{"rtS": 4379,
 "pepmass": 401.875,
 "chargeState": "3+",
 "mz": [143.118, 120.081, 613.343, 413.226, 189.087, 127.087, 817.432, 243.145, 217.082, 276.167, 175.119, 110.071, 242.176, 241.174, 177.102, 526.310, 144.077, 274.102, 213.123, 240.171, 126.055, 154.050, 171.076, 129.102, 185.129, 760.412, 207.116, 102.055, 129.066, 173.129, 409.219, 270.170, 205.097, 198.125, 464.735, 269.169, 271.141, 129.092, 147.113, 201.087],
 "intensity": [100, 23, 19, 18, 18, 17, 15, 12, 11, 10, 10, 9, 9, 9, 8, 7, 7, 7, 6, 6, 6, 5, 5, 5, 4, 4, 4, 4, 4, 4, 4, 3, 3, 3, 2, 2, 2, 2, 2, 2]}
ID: [Carbamidomethyl]-LSEGFSIHTR (prob. 0.65) / LSE[Carbamidomethyl]GFSIHTR (prob. 0.05) / none of these (prob. 0.30)
Observed mass: 1202.603 Da
Assigned peaks, assuming the first:
143.118  a(1)
120.081  F immonium
613.343  y(5)
413.226  y(3)
189.087  internal SE-CO
817.432  y(7)
217.082  internal SE
276.167  y(2)
175.119  y(1)
110.071  H immonium
177.102  internal GF-CO
526.310  y(4)
274.102  internal SEG
760.412  y(6)
207.116  y(3)^2+
102.055  E immonium
409.219  y(7)^2+
205.097  internal GF
464.735  b(8)^2+

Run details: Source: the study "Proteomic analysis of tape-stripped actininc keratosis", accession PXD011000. Sample from Homo sapiens. Experimental condition: material: skin stratum corneum (tape strip); clinical group: normal skin. Proteins were subjected to digestion with trypsin. The instrument was Q Exactive, and the fragmentation method was HCD.